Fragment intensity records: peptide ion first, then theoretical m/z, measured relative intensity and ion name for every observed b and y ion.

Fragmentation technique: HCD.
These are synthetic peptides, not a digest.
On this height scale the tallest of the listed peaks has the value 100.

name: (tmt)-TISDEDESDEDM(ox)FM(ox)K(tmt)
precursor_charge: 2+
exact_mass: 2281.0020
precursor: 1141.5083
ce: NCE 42
moz: [331.218, 376.276, 444.302, 523.311, 531.334, 646.361, 670.380, 775.404, 890.430, 1019.473, 1106.505, 1221.532, 1350.575, 1465.602]
i: [100, 44, 54, 3, 20, 72, 2, 17, 45, 13, 5, 16, 3, 7]
assignment: ["b1", "y1", "b2", "y2", "b3", "b4", "y3", "b5", "b6", "b7", "b8", "b9", "b10", "b11"]

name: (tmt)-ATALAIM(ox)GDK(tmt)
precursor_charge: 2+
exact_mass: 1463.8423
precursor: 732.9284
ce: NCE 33
moz: [301.207, 376.276, 402.255, 404.725, 473.292, 491.303, 532.305, 548.324, 586.376, 657.413, 695.360, 770.497, 808.444, 879.481, 917.533, 974.554, 992.565, 1063.602, 1089.581, 1164.650]
i: [32, 100, 25, 1, 47, 6, 2, 30, 53, 61, 15, 39, 11, 13, 5, 2, 4, 4, 12, 5]
assignment: ["b1", "y1", "b2", "y5++", "b3", "y2", "y8++", "y3", "b4", "b5", "y4", "b6", "y5", "y6", "b7", "b8", "y7", "y8", "b9", "y9"]

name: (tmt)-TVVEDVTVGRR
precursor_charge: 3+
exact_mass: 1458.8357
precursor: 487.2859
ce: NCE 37
moz: [175.119, 194.624, 244.159, 294.682, 331.218, 344.217, 388.242, 401.730, 430.286, 466.251, 515.786, 529.355, 565.319, 588.358, 643.369, 658.397, 687.426, 773.424, 802.453, 872.493, 931.496, 973.540, 1030.564]
i: [32, 2, 4, 11, 15, 58, 9, 7, 41, 2, 5, 34, 5, 15, 5, 22, 6, 100, 3, 9, 5, 5, 2]
assignment: ["y1", "y3++", "y4++", "y5++", "b1", "y6++", "y3", "y7++", "b2", "y8++", "y9++", "b3", "y10++", "y5", "b10++", "b4", "y6", "b5", "y7", "b6", "y8", "b7", "y9"]

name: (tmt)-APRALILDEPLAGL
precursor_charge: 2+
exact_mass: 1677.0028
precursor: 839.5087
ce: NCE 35
moz: [132.102, 189.123, 260.160, 301.207, 470.297, 482.829, 540.342, 604.864, 653.390, 709.932, 738.482, 745.451, 773.961, 851.566, 964.651, 1079.677, 1208.720, 1377.810, 1418.857]
i: [5, 6, 4, 7, 8, 3, 100, 47, 60, 42, 2, 23, 8, 4, 3, 20, 15, 2, 2]
assignment: ["y1", "y2", "y3", "b1", "y5", "b7++", "b8++", "b9++", "b10++", "b11++", "b5", "b12++", "b13++", "b6", "b7", "b8", "b9", "y13", "b11"]